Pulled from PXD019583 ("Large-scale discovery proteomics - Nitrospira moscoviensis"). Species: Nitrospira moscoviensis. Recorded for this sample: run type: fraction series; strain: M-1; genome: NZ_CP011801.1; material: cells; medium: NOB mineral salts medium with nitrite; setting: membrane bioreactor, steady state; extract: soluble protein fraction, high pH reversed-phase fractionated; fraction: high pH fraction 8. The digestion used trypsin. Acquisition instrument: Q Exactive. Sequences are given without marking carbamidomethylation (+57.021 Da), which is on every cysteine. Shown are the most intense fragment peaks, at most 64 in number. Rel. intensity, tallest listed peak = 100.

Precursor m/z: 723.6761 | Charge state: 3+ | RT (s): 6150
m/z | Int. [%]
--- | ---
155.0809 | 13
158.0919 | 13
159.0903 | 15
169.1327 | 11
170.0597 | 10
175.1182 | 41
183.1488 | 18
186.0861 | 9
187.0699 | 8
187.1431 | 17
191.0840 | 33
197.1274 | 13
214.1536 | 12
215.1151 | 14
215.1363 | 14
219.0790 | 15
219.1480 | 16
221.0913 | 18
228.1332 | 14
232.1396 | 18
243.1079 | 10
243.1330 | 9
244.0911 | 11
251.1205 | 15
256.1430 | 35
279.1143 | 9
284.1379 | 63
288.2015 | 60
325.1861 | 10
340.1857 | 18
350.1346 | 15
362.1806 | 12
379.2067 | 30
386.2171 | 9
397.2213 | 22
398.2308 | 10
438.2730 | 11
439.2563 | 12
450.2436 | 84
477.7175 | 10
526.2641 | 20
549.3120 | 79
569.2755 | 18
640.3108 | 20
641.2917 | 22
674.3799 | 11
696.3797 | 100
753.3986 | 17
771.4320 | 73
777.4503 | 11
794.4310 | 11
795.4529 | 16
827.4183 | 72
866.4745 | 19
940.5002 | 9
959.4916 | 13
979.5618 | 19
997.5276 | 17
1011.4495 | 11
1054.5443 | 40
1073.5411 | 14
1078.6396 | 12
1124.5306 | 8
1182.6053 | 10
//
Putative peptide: SMPWIEDQQGGLMFVAFGR
Estimated confidence: 0.99
Not ruled out: nothing close
Mods: none
Formula: C98H145N25O27S2
Theoretical neutral mass: 2168.0183 Da
Mass error: -5.5 ppm
Bond coverage: 12 of 18
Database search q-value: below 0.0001
Organism: Nitrospira moscoviensis
Identified fragments:
mz,ion
175.1182,y1
232.1396,y2
379.2067,y3
450.2436,y4
549.3120,y5
696.3797,y6
827.4183,y7
940.5002,y8
997.5276,y9
1054.5443,y10
1182.6053,y11
219.0790,b2
158.0919,y1-NH3
215.1151,y2-NH3
362.1806,y3-NH3
191.0840,a2
186.0861,int(QG)
215.1363,int(IE-CO)
228.1332,int(GGL)
243.1079,int(QGG)
243.1330,int(IE)
244.0911,int(DQ)
251.1205,int(MF-CO)
256.1430,int(PW-CO)
279.1143,int(MF)
284.1379,int(PW)
397.2213,int(PWI)
526.2641,int(PWIE)
641.2917,int(PWIED)
159.0903,Imm-W
Apparently also in the isolation window: YGEITIGENIVLIIAGAEHR, charge 3, m/z 723.39; its peaks: b2 221.0913, b3 350.1346, y5 569.2755, y6 640.3108, y7 753.3986, y8 866.4745, y9 979.5618